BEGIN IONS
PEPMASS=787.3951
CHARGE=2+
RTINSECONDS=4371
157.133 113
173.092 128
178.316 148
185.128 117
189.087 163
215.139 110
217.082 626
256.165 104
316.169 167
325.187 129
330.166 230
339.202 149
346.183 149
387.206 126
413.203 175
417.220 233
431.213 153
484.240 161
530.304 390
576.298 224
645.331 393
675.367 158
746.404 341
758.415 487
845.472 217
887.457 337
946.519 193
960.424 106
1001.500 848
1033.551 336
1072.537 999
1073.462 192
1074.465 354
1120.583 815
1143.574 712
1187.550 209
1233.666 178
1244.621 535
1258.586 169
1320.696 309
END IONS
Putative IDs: {"SELTAANELDLANGR": "99%"}
Mods: none | Calculated mass: 1572.7744 Da | Error: +0.8 ppm | Matched intensity: 60% | Bond coverage: 11 of 14 | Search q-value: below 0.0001 | Neutral mass: 1572.776 Da
Ions assigned:
internal LA-CO: 157.133
internal TA: 173.092
internal LA: 185.128
a2: 189.087
internal LT: 215.139
b2: 217.082
b3: 330.166
y3: 346.183
b4-H2O: 413.203
y4: 417.220
b4: 431.213
b5-H2O: 484.240
y5: 530.304
y6: 645.331
y7: 758.415
y8: 887.457
y9: 1001.500
y10: 1072.537
y11: 1143.574
y12: 1244.621

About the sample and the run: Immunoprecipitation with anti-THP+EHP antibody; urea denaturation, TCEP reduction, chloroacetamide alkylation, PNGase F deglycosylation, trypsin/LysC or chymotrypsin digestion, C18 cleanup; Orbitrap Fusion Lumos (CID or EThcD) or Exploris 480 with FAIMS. Conditions of this sample: organism: Homo sapiens; method: Orbitrap Fusion Lumos, trypsin digest, EThcD. Proteins were cut into peptides with trypsin. Which fragmentation method? HCD.